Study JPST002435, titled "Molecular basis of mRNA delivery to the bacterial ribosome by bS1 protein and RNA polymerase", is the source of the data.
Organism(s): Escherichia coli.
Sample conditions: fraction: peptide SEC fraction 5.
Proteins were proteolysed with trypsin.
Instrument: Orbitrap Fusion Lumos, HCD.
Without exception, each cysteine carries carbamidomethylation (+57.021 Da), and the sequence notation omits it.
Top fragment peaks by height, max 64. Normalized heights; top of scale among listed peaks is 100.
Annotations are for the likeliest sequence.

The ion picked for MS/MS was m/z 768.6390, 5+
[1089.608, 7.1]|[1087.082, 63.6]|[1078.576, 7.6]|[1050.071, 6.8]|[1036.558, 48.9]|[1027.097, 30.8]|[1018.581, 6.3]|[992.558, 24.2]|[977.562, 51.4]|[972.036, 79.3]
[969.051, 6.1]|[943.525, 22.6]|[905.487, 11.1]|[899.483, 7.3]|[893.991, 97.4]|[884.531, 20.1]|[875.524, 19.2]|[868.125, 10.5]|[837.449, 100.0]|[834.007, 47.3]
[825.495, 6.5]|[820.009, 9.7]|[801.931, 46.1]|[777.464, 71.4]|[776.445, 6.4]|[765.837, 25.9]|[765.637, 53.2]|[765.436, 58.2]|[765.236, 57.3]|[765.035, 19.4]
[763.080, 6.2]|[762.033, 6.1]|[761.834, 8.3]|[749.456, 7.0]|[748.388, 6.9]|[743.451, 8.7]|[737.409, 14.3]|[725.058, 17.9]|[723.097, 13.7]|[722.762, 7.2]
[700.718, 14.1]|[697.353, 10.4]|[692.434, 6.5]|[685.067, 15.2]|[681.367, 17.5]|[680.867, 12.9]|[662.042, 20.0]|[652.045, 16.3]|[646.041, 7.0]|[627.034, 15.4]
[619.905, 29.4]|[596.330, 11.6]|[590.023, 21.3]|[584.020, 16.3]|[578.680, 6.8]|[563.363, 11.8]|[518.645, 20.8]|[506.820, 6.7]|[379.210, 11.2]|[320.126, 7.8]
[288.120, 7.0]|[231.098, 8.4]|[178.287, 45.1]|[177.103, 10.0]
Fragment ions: 776.445: y6, 905.487: y7, 1089.608: y9, 680.867: y11^2, 737.409: y12^2, 801.931: y13^2, 837.449: y14^2, 893.991: y15^2, 596.330: y15^3, 943.525: y16^2, 972.036: y17^2, 1036.558: y18^2, 1087.082: y19^2, 725.058: y19^3, 379.210: b4, 506.820: b10^2, 563.363: b11^2, 619.905: b12^2, 777.464: b16^2, 518.645: b16^3, 834.007: b17^2, 884.531: b18^2, 590.023: b18^3, 977.562: b20^2, 652.045: b20^3, 1027.097: b21^2, 685.067: b21^3, 722.762: b22^3, 1078.576: y19-17^2, 825.495: b17-17^2, 875.524: b18-18^2, 969.051: b20-17^2, 765.035: prec-18^5, 765.236: prec-17^5, 231.098: int(TE), 288.120: int(TEG), 681.367: y11^2 isotope, 723.097: b22^3 isotope, 765.436: prec-17^5 isotope, 765.637: prec-17^5 2nd isotope, 765.837: prec-17^5 3rd isotope
Possible peptides:
- GLAHPLKPVVLLGSNGLTEGVLAEIE(me)QALEHHELIK [fairly confident, 85%]
Elemental formula: C174H288N46O51
Precursor mass error: +6.0 ppm
Explained intensity: 82%
Bonds covered: 17 of 35
Organism: Escherichia coli